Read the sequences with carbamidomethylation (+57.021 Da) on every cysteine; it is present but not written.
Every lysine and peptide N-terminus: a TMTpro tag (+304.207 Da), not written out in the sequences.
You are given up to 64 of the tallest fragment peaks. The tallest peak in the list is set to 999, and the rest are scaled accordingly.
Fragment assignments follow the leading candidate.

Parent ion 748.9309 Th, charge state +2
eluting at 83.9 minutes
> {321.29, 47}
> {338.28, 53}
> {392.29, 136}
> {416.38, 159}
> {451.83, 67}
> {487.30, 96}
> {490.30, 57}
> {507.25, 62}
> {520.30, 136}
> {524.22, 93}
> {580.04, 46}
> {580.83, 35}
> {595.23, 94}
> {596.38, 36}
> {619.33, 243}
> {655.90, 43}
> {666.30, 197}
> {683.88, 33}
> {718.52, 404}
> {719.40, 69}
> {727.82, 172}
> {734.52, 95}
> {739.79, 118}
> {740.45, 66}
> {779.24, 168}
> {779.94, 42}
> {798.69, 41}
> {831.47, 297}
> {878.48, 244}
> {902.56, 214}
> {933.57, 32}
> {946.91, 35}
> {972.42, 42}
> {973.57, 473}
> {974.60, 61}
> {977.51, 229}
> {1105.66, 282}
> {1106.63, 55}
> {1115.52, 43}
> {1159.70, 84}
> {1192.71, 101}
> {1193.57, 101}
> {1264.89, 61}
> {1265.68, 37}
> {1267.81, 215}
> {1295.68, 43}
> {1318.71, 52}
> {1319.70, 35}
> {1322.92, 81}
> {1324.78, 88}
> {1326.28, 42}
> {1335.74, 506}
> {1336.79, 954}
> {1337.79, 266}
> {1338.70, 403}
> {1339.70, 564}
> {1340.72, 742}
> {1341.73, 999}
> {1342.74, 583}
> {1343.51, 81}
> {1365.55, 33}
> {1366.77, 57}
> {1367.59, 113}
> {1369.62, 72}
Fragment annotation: {"y2+ +YR": 338.28, "y3+ +W": 524.22, "y4+ +A": 595.23, "y5+ +A": 666.30, "y7+ +VI": 878.48, "y8+ +V": 977.51, "y9+ +Q": 1105.66, "b1+ +S": 392.29, "b2+ +Q": 520.30, "b3+ +V": 619.33, "b4+ +V": 718.52, "b5+ +I": 831.47, "b6+ +A": 902.56, "b7+ +A": 973.57, "b8+ +W": 1159.70, "y3-NH3+": 507.25, "prec-H2O++": 739.79, "y4+ isotope": 596.38, "b4+ isotope": 719.40, "b7+ isotope": 974.60, "y9+ isotope": 1106.63}
Match: SQVVIAAWYR - very strong
Elemental formula: C64[13C]7H110N16[15N]2O17; Bond coverage: 8 of 9; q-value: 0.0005; Protein match: Unconventional myosin-Ib (Myo1b, P46735); Measured neutral mass: 1495.847 Da; Order taken from the database: Y9-R10

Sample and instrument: The sample was sourced from Mus musculus. The sample: material: liver; mixed channels: liver from 8 mouse strains (129S1/SvImJ, A/J, C57BL/6J, CAST/EiJ, NOD/ShiLtJ, NZO/HlLtJ, PWK/PhJ, WSB/EiJ). Digestion enzyme: trypsin. Data were collected with CID fragmentation on Orbitrap Eclipse. Low-resolution MS/MS; allow 0.5 m/z on fragment masses.